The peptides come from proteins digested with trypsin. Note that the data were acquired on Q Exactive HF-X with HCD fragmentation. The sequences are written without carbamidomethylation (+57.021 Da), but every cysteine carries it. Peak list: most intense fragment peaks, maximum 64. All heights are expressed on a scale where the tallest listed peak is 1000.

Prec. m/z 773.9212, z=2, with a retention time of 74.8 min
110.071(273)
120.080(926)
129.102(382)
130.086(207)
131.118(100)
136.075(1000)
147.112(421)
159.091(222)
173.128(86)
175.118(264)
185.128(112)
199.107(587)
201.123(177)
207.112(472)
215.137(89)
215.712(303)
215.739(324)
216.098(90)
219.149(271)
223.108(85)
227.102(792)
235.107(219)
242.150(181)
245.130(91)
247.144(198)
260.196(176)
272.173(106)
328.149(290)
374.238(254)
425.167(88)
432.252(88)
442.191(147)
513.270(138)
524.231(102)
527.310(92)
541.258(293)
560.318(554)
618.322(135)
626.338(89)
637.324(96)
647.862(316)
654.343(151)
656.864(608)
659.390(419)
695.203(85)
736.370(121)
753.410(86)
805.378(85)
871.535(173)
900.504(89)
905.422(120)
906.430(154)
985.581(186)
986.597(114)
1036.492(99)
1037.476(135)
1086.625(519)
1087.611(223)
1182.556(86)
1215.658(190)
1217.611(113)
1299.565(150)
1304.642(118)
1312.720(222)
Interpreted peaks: 147.112 (y1+), 260.196 (y2+), 374.238 (y3+), 560.318 (y4+), 659.390 (y5+), 871.535 (y7+), 985.581 (y8+), 1086.625 (y9+), 1312.720 (y11+), 656.864 (y11++), 235.107 (b2+), 129.102 (y1-H2O+), 130.086 (y1-NH3+), 647.862 (y11-H2O++), 207.112 (a2+), 199.107 (internal PE-CO), 216.098 (internal TN), 227.102 (internal PE), 328.149 (internal PET), 442.191 (internal PETN), 541.258 (internal PETNV), 654.343 (internal PETNVI), 136.075 (imm. Y), 159.091 (imm. W)
Candidate peptides: {"YAPETNVIVWNIK": "secure, 99%"}
Modified residues: none; Chemical formula: C73H111N17O20; Calculated monoisotopic mass: 1545.8191 Da; Precursor mass error: +5.6 ppm; Matched intensity: 58%; Bond coverage: 9 of 12; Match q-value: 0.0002; Precursor neutral mass: 1545.828 Da; Residues the ladder does not order: Y1-A2, P3-E4, V7-I8